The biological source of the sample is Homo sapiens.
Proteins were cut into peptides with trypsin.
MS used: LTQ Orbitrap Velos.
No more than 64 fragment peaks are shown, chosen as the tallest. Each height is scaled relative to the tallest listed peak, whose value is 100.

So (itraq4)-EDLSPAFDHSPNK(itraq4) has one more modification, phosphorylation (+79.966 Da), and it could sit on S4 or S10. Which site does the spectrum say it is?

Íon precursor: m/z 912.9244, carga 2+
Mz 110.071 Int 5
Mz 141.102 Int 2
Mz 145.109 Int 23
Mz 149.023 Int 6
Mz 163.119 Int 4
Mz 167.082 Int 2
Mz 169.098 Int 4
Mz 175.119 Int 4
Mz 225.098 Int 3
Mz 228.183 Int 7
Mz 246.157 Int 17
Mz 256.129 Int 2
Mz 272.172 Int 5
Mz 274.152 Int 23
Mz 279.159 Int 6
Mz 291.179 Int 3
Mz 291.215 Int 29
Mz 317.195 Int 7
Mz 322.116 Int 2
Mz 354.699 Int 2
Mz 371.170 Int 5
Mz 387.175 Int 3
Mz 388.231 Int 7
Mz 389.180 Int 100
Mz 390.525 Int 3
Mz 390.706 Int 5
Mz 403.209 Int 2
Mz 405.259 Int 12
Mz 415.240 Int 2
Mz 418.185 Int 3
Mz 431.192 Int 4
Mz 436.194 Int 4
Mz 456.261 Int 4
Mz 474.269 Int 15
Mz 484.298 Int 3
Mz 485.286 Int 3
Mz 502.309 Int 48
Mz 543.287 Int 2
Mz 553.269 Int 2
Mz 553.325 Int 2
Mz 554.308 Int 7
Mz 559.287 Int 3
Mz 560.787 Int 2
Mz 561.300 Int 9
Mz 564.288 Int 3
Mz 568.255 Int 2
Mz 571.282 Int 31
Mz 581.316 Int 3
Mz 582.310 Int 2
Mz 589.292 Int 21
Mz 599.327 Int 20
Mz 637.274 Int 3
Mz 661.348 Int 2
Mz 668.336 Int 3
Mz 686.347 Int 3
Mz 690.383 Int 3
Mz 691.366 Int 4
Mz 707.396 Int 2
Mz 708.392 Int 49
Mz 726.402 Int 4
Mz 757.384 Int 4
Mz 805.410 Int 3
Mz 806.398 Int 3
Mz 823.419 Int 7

The modification resides on S10; written in full, (itraq4)-EDLSPAFDHS(ph)PNK(itraq4). ion(s): b4 at 589.292, b5 at 686.347 and b6 at 757.384 | fits: S10 | does not fit: S4.

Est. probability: 0.99
What each peak is:
291.215: y1
405.259: y2
502.309: y3
274.152: b1
389.180: b2
589.292: b4
686.347: b5
757.384: b6
388.231: y2-NH3
484.298: y3-H2O
485.286: y3-NH3
708.392: y5-H3PO4
823.419: y6-H3PO4
371.170: b2-H2O
571.282: b4-H2O
668.336: b5-H2O
246.157: a1
474.269: a3
561.300: a4
141.102: PA-CO internal
169.098: PA internal
256.129: SPA internal
431.192: PAFD internal
568.255: PAFDH internal
110.071: immonium H
145.109: whole tag